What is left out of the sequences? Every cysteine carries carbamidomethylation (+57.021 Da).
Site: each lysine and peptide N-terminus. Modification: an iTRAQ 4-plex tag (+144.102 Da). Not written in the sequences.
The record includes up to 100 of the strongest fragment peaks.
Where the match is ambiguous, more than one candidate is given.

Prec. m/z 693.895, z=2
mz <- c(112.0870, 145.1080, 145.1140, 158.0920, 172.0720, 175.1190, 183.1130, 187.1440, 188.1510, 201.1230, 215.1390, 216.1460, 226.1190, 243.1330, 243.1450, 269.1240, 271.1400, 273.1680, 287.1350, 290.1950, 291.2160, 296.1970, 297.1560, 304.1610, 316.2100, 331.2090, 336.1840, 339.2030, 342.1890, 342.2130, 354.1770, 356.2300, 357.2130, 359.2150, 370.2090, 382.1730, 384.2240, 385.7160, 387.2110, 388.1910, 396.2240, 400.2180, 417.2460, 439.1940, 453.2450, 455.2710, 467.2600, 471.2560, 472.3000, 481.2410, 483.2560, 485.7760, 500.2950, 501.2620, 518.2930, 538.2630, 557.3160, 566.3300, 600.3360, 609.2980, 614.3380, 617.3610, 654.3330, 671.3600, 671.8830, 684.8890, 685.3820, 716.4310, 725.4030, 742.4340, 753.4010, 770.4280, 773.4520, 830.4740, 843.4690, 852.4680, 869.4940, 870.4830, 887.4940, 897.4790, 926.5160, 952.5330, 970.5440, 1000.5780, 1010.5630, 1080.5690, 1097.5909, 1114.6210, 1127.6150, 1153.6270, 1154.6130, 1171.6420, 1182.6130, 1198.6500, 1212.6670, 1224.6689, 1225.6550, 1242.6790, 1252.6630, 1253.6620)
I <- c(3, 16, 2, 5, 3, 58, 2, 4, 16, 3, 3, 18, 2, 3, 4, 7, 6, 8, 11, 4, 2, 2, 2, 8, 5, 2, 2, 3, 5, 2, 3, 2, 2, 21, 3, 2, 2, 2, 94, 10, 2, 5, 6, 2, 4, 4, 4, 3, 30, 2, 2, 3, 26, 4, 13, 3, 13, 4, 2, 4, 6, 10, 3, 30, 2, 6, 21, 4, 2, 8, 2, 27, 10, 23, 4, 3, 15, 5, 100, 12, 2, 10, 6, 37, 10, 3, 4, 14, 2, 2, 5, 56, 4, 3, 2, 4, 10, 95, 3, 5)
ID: AGNLGGGVVTIER (confidence 0.99)
Calculated mass: 1385.7749 Da | Observed mass: 1385.775 Da | Order taken from the database: none
Fragment assignments: {"112.09": "R-NH3 immonium", "145.11": "tag ion", "158.09": "y1-NH3+", "172.07": "internal GN", "175.12": "y1+", "183.11": "internal VT-H2O", "187.14": "internal TI-CO", "188.15": "a1+", "201.12": "internal VT", "215.14": "internal TI", "216.15": "b1+", "243.13": "internal IE", "271.14": "internal GGGV", "273.17": "b2+", "287.14": "y2-NH3+", "304.16": "y2+", "357.21": "internal GVVT", "359.22": "a3+", "387.21": "b3+", "400.22": "y3-NH3+", "417.25": "y3+", "472.30": "a4+", "500.30": "b4+", "501.26": "y4-NH3+", "518.29": "y4+", "557.32": "b5+", "600.34": "y5-NH3+", "614.34": "b6+", "617.36": "y5+", "654.33": "b7-NH3+", "671.36": "b7+", "684.89": "precursor-H2O++", "685.38": "precursor-NH3++", "716.43": "y6+", "742.43": "a8+", "753.40": "b8-NH3+", "770.43": "b8+", "773.45": "y7+", "830.47": "y8+", "852.47": "b9-NH3+", "869.49": "b9+", "887.49": "y9+", "952.53": "b10-H2O+", "970.54": "b10+", "1000.58": "y10+", "1097.59": "y11-NH3+", "1114.62": "y11+", "1153.63": "y12-H2O+", "1154.61": "y12-NH3+", "1171.64": "y12+", "1212.67": "b12+"}

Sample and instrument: Material from Mus musculus was analysed. Sample details: material: sperm; itraq mix: Cmtm4 knockout and wild type. The proteins underwent trypsin digestion. Instrument = Q Exactive.